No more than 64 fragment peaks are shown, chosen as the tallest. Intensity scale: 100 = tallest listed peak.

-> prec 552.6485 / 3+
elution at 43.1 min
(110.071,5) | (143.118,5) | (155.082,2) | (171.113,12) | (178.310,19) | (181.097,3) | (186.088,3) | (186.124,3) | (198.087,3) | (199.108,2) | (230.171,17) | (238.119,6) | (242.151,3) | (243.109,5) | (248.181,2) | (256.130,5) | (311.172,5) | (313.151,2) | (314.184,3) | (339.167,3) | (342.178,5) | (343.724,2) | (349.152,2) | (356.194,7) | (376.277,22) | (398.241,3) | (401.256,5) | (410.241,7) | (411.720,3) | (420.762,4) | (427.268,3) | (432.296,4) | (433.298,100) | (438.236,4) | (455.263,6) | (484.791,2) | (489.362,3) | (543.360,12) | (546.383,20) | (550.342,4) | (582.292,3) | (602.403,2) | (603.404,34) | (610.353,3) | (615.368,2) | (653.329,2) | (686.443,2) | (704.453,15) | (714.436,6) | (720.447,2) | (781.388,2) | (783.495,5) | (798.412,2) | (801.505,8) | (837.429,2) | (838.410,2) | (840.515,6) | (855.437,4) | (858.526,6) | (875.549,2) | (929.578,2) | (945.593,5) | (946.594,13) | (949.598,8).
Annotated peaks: 376.277: y1, 433.298: y2, 546.383: y3, 603.404: y4, 704.453: y5, 801.505: y6, 401.256: y6^2, 858.526: y7, 171.113: b2, 242.151: b3, 356.194: b4, 455.263: b5, 798.412: b9, 855.437: b10, 686.443: y5-H2O, 343.724: y5-H2O^2, 783.495: y6-H2O, 840.515: y7-H2O, 420.762: y7-H2O^2, 484.791: y8-H2O^2, 339.167: b4-NH3, 438.236: b5-NH3, 582.292: b7-NH3, 653.329: b8-NH3, 781.388: b9-NH3, 837.429: b10-H2O, 838.410: b10-NH3, 143.118: a2, 427.268: a5, 155.082: internal GP, 181.097: internal PT-H2O, 186.088: internal AN, 199.108: internal PT, 238.119: internal GPT-H2O, 243.109: internal GAN, 256.130: internal GPT, 313.151: internal GPTG, 342.178: internal GANV, 230.171: intact tag
Peptide call: LGANVGSAQGPTGLGK[TMT6plex]
Assignment confidence: 0.99
Calculated mass: 1654.9205 Da | Precursor error: +1.9 ppm | Explained intensity: 74% | Organism: Arabidopsis thaliana | Order not shown by the fragments: L1-G2, G6-Q9

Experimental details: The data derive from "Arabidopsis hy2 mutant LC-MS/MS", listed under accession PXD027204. The sample was sourced from Arabidopsis thaliana. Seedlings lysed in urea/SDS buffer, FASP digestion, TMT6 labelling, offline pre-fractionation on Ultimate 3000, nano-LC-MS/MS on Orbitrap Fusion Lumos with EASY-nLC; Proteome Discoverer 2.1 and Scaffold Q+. Recorded for this sample: strain: Col-4; material: seedlings; genotype: wild type; medium: half-strength Murashige and Skoog, 1% sucrose, agar; fraction: 5. Proteins were cut into peptides with trypsin. Mass spectrometer Orbitrap Fusion Lumos, fragmentation HCD.